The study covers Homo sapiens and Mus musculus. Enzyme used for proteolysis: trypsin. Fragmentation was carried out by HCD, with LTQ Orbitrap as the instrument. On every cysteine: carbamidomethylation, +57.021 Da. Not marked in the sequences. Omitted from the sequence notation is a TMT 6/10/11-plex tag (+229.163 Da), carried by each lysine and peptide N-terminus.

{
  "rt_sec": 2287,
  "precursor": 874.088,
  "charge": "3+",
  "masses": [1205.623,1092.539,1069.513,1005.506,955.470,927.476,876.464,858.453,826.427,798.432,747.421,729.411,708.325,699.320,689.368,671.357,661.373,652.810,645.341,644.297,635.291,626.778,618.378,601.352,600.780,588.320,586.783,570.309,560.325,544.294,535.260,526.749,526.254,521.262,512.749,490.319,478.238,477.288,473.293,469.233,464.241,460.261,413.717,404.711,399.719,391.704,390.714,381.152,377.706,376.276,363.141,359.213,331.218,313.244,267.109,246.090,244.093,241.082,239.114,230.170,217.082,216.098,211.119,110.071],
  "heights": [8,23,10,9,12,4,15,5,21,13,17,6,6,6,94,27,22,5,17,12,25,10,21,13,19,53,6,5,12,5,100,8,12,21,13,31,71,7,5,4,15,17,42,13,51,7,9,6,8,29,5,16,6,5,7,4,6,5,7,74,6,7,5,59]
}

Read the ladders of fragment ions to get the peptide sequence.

Charge 3+ and m/z 874.088 put the neutral mass of the precursor at 2619.242 Da.

From the C-terminus, the y series, with water plus one proton (19.018) as its origin:
y1 376.276: +357.258 = K(+229.16)
y2 490.319: +114.043 = N
y3 618.378: +128.059 = Q
y4 747.421: +129.043 = E
y5 876.464: +129.043 = E
y6 1005.506: +129.042 = E
y7 1092.539: +87.033 = S
y8 1205.623: +113.084 = L/I
Going from the last y ion to the whole peptide (MH+): 1414.63 = an open gap

b series, reading in from the N-terminus, initial value a proton (1.007):
b1 359.213: +358.206 = E with the terminal +229.16
b2 460.261: +101.048 = T
b3 588.320: +128.059 = Q
b4 689.368: +101.048 = T
b5 826.427: +137.059 = H
b6 955.470: +129.043 = E
b7 1069.513: +114.043 = N

Across the two ladders, b 1069.513 to the complement of y 1205.623: 346.12 = a gap that could be C(+57.02) + W

These steps get as far as ETQTHEN<346.12>LSEEEQNK, leaving the gaps open. L = Leu or Ile.

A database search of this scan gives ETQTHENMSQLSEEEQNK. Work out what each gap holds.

The gap of 346.12 is MSQ, calculated 346.131.
The whole peptide comes to 2619.249 Da, against 2619.242 measured.

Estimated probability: 0.99
Peak assignments: 110.071 (imm H); 211.119 (internal TH-CO); 216.098 (internal SQ); 217.082 (internal SE); 230.170 (tag ion); 239.114 (internal TH); 244.093 (internal EN); 246.090 (internal NM); 267.109 (internal HE); 331.218 (a1); 359.213 (b1); 363.141 (internal HEN-H2O); 376.276 (y1); 381.152 (internal HEN); 404.711 (b5-H2O^2); 413.717 (b5^2); 460.261 (b2); 469.233 (b6-H2O^2); 473.293 (y2-NH3); 478.238 (b6^2); 490.319 (y2); 526.254 (b7-H2O^2); 526.749 (b7-NH3^2); 535.260 (b7^2); 560.325 (a3); 570.309 (b3-H2O); 588.320 (b3); 600.780 (b8^2); 601.352 (y3-NH3); 618.378 (y3); 635.291 (b9-H2O^2); 644.297 (b9^2); 661.373 (a4); 671.357 (b4-H2O); 689.368 (b4); 699.320 (b10-H2O^2); 708.325 (b10^2); 729.411 (y4-H2O); 747.421 (y4); 798.432 (a5); 826.427 (b5); 858.453 (y5-H2O); 876.464 (y5); 927.476 (a6); 955.470 (b6); 1005.506 (y6); 1069.513 (b7); 1092.539 (y7); 1205.623 (y8)